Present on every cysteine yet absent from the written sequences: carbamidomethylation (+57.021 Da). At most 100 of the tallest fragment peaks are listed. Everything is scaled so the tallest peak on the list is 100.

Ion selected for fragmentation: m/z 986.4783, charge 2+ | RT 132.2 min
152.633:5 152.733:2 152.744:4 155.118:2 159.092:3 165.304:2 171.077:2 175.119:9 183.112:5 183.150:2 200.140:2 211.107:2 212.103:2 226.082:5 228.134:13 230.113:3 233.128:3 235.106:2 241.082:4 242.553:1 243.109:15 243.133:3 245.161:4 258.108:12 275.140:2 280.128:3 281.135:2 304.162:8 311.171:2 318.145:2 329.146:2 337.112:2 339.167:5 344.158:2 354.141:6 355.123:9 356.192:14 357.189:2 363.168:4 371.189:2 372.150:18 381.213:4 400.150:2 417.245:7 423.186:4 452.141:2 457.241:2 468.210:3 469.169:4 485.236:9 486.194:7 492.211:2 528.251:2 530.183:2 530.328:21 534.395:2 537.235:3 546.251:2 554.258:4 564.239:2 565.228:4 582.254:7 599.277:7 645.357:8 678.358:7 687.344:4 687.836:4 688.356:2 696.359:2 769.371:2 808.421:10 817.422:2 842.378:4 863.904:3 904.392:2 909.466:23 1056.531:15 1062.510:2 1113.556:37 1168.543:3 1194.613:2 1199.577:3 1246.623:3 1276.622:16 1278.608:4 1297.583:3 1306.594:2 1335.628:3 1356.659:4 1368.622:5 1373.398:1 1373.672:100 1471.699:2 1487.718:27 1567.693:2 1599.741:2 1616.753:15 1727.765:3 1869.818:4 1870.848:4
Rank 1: INQENPYGFTYDLLER - very high, 99%
Monoisotopic mass: 1970.9374 Da
Bonds covered: 14 of 15
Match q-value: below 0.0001
Taxon: Aquifex aeolicus
Observed mass: 1970.942 Da
Annotation:
m/z 1373.672: y11
m/z 1113.556: y9
m/z 1487.718: y12
m/z 909.466: y7
m/z 530.328: y4
m/z 372.150: int NQE
m/z 1276.622: y10
m/z 1056.531: y8
m/z 1616.753: y13
m/z 243.109: int NQ
m/z 356.192: b3
m/z 228.134: b2
m/z 258.108: int QE
m/z 808.421: y6
m/z 485.236: b4
m/z 175.119: y1
m/z 645.357: y5
m/z 304.162: y2
m/z 599.277: b5
m/z 582.254: b5-NH3
m/z 486.194: int NQEN
m/z 417.245: y3
m/z 354.141: int NQE-H2O
m/z 339.167: b3-NH3
m/z 687.344: y11 2+
m/z 230.113: int QE-CO
m/z 863.904: y14-H2O 2+
m/z 243.133: int LE
m/z 468.210: b4-NH3
m/z 457.241: a4
m/z 318.145: int PYG
m/z 212.103: int NP
m/z 1599.741: y13-NH3
m/z 200.140: a2
m/z 211.107: b2-NH3
Probable second peptide in the scan: YAQELAEM(ox)EPDWISFK/2 at m/z 986.95, with b2 235.106, b3 363.168, y3 381.213, b4 492.211, y10 1297.583

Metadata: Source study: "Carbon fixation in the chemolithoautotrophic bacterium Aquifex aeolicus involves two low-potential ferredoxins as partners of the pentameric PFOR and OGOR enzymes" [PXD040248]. The biological source of the sample is Aquifex aeolicus. Conditions of this sample: strain: VF5; material: cells; medium: SME mineral medium with H2/CO2 and thiosulfate; time: late exponential phase; extract: soluble fraction. The peptides come from proteins digested with trypsin. Acquisition: HCD on Q Exactive.